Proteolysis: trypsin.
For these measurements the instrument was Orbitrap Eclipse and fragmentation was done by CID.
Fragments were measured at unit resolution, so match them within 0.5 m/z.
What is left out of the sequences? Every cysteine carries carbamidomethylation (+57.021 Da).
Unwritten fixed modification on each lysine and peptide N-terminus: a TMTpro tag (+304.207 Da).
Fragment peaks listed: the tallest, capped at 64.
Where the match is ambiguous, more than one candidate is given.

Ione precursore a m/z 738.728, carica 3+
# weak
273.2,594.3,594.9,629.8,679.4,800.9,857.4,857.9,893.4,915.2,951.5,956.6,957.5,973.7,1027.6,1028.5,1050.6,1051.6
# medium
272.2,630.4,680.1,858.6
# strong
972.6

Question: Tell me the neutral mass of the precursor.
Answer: 2213.162 Da [(m/z − 1.00728) × 3].

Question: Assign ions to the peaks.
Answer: 272.2: y2 | 629.8: b9++ | 679.4: b10++ | 800.9: b12++ | 857.4: y7 | 951.5: b6 | 956.6: y8 | 1027.6: y9 | 1028.5: y9 M+1 | 1050.6: b7 | 1051.6: b7 M+1

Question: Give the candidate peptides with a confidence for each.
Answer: EIADFAVHAVLEDLDPR (prob. 0.99)

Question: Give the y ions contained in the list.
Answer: y2, y7, y8 and y9.